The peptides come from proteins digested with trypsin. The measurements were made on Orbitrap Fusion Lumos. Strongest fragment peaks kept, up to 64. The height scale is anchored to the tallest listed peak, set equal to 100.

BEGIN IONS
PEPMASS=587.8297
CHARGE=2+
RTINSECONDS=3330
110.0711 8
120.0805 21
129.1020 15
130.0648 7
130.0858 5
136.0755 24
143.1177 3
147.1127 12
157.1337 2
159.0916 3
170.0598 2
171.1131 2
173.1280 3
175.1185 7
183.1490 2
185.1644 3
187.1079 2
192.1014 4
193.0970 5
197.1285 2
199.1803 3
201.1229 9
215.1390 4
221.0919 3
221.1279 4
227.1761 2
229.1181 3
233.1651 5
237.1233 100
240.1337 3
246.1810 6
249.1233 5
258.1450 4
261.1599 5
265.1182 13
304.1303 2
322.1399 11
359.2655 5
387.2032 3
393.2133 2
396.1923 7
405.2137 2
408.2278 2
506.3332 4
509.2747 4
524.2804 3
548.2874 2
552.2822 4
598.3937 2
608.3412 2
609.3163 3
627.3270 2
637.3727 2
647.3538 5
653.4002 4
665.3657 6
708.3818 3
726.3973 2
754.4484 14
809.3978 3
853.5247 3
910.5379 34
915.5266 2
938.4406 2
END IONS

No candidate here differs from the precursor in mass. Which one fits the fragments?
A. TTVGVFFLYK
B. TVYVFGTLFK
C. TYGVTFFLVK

The peptide is TYGVTFFLVK (C).

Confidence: 0.99
Peak identities: 120.0805 (F immonium), 129.1020 (y1-H2O), 130.0858 (y1-NH3), 136.0755 (Y immonium), 147.1127 (y1), 173.1280 (int(VT-CO)), 193.0970 (int(YG-CO)), 201.1229 (int(VT)), 221.0919 (int(YG)), 221.1279 (int(TF-CO)), 233.1651 (int(FL-CO)), 237.1233 (a2), 240.1337 (int(GVT-H2O)), 246.1810 (y2), 249.1233 (int(TF)), 258.1450 (int(GVT)), 261.1599 (int(FL)), 265.1182 (b2), 304.1303 (b3-H2O), 322.1399 (b3), 359.2655 (y3), 396.1923 (int(TFF)), 405.2137 (int(GVTF)), 408.2278 (int(FFL)), 506.3332 (y4), 509.2747 (int(TFFL)), 653.4002 (y5), 754.4484 (y6), 853.5247 (y7), 910.5379 (y8)